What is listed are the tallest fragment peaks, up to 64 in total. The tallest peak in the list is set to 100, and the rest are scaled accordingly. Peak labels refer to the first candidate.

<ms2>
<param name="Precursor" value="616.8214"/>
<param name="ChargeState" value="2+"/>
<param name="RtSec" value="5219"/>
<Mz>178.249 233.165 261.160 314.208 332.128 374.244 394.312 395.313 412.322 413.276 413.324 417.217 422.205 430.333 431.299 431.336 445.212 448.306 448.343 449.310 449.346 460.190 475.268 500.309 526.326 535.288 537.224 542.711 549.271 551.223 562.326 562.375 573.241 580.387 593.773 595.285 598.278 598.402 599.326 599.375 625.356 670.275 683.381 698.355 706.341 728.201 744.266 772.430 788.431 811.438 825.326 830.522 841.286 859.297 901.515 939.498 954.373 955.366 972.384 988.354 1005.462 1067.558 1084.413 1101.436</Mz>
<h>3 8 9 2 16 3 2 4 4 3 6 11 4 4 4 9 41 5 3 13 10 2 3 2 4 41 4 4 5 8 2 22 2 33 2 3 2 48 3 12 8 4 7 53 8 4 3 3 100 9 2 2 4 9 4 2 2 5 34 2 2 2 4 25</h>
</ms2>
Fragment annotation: y3+ at 422.205, y4+ at 535.288, y7+ at 788.431, y8+ at 901.515, b3+ at 332.128, b4+ at 445.212, b7+ at 698.355, b8+ at 811.438, b9+ at 939.498, b10+ at 1067.558, a4+ at 417.217
Top candidate: AEMLPGVLQQF, 99%
Modified residues: none
Bond coverage: 6 of 10
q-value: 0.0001
Neutral mass: 1231.628 Da
Residues whose order the peaks leave open: A1-M3, P5-V7

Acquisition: Sampled organism(s): Homo sapiens. The samples were not digested with a protease. The spectra were recorded with CID fragmentation.